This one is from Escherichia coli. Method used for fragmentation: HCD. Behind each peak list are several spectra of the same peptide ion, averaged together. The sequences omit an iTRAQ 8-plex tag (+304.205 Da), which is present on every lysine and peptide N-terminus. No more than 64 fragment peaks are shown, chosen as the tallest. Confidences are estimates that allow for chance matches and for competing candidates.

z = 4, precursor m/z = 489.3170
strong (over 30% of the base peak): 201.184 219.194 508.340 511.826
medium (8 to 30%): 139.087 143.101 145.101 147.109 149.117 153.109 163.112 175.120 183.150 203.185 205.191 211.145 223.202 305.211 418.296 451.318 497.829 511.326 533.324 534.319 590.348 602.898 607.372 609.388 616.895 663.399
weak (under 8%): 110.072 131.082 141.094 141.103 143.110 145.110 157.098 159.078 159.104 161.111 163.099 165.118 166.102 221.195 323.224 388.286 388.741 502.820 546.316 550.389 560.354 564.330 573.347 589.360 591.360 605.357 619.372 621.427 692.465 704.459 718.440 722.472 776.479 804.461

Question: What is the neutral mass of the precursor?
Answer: 1953.239 Da, the result of (m/z minus 1.00728) times 4.

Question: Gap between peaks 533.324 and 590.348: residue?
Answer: Spacing 57.024 -> glycine (G), residue mass 57.021.

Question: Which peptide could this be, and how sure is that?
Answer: LDGKPLLTGK
Chance of being right: 0.99

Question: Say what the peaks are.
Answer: [(451.318, "y1+"), (508.340, "y2+"), (609.388, "y3+"), (722.472, "y4+"), (418.296, "b1+"), (533.324, "b2+"), (590.348, "b3+"), (511.826, "b4++"), (560.354, "b5++"), (616.895, "b6++"), (704.459, "y4-H2O+"), (502.820, "b4-H2O++"), (605.357, "int DGK"), (305.211, "tag ion"), (534.319, "b2+ isotope"), (591.360, "b3+ isotope")]

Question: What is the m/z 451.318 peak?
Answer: For m/z 451.318, the assignment is y1+: the last residue (K), charge 1+.

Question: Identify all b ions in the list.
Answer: b1, b2, b3, b4, b5 and b6.

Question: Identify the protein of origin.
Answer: Glutaredoxin 2 (grxB, P0AC59), residues 72 to 81.

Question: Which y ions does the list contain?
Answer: y1, y2, y3 and y4.